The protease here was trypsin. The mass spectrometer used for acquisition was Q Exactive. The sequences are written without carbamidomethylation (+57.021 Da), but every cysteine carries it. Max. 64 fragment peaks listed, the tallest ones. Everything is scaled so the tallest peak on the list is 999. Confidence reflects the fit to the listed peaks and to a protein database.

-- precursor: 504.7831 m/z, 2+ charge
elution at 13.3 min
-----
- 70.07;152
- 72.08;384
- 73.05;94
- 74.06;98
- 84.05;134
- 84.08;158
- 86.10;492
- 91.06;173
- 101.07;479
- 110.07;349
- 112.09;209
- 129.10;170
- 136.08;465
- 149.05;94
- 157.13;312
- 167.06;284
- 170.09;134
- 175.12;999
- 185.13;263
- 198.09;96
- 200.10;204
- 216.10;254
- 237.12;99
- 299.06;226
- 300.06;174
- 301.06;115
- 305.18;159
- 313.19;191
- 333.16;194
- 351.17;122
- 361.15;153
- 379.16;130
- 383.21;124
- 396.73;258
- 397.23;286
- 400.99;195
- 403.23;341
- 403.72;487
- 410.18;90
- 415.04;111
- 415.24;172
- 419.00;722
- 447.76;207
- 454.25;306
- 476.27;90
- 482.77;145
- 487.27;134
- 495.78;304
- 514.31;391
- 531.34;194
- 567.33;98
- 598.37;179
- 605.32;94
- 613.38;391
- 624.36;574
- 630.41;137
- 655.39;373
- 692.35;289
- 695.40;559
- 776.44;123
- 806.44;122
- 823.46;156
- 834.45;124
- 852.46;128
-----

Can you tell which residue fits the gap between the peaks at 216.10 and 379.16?
A residue mass of 163.06, that of tyrosine (Y), matches the observed gap of 163.06.

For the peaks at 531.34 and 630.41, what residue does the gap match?
Observed 99.07, residue mass 99.07, matched to valine (V).

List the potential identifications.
{"GGTYVVTRR": 0.99}

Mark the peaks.
y1: 175.12
y4: 531.34
y5: 630.41
y6^2: 397.23
y7^2: 447.76
y8^2: 476.27
b3: 216.10
b4: 379.16
b8: 834.45
y3-17: 415.24
y4-17: 514.31
y5-17: 613.38
y6-17: 776.44
b3-18: 198.09
b4-18: 361.15
a4: 351.17
parent-18^2: 495.78
immonium V: 72.08
immonium T: 74.06
immonium R-17: 112.09
immonium Y: 136.08

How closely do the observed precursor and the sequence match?
Against the calculated m/z of 504.7829, the error is +0.4 ppm.